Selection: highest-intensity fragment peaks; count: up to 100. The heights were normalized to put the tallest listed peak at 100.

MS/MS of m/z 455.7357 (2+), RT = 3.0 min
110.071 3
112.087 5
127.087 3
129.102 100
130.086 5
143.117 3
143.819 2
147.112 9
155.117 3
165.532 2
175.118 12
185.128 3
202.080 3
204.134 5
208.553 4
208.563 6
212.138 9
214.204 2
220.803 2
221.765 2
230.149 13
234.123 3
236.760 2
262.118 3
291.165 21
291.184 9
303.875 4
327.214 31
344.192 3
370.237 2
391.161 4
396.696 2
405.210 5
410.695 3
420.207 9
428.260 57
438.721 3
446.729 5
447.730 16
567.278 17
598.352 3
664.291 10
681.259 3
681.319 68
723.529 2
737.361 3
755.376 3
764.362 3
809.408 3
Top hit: TKNFESGK, high, 99%
Mass error: +1.4 ppm
Bonds covered: 7 of 7
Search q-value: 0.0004
Species: Homo sapiens
Neutral mass: 909.457 Da
Peak labels: 129.10: y1-H2O; 681.32: y6; 291.17: y3; 567.28: y5; 230.15: b2; 664.29: y6-NH3; 420.21: y4; 147.11: y1; 212.14: b2-H2O; 204.13: y2; 446.73: precursor-H2O(2+); 405.21: y7(2+); 130.09: y1-NH3; 391.16: int NFE; 344.19: b3; 809.41: y7; 396.70: y7-NH3(2+)

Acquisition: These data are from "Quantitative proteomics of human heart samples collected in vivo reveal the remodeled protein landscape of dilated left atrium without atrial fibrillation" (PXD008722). Material from Homo sapiens was analysed. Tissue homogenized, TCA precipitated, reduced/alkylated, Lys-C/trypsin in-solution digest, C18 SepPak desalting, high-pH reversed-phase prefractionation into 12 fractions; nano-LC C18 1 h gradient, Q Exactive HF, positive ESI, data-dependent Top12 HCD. Conditions of this sample: material: right atrium biopsy; clinical group: mitral valve regurgitation; fraction: 5. The protein sample was treated with trypsin for digestion. For these spectra the fragmentation method was HCD.